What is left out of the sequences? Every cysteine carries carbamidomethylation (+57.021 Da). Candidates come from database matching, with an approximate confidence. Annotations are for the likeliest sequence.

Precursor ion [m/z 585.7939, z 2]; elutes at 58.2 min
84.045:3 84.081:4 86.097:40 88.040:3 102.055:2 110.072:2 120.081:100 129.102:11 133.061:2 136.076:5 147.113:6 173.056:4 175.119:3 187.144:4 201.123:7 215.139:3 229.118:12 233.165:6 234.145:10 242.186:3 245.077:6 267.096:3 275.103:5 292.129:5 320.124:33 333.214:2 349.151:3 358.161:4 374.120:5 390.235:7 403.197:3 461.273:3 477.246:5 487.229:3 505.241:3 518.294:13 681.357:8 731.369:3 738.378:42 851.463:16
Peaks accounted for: 84.081: imm K-NH3, 86.097: imm L/I, 88.040: a1, 120.081: imm F, 129.102: y1-H2O, 136.076: imm Y, 147.113: y1, 173.056: b2, 234.145: y2, 292.129: a3, 320.124: b3, 333.214: y3, 349.151: int GYGA, 390.235: y4, 461.273: y5, 518.294: y6, 681.357: y7, 738.378: y8, 851.463: y9
Rank 1: DGFIGYGAGVSK
Estimated probability: 99%
Elemental formula: C53H79N13O17; Calculated mass: 1169.5717 Da; Mass error: +1.3 ppm; Explained intensity: 78%; Cleavages seen: 10 of 11; Source protein: Small ribosomal subunit protein uS5 (GL50803_008118, A8BMZ1); Residues: 102-113; Residues the ladder does not order: D1-G2

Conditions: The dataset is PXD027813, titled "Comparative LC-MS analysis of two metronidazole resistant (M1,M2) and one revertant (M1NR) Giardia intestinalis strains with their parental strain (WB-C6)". Sample: Giardia lamblia ATCC 50803. The protease here was trypsin. The instrument was Q Exactive Plus, and the fragmentation method was HCD.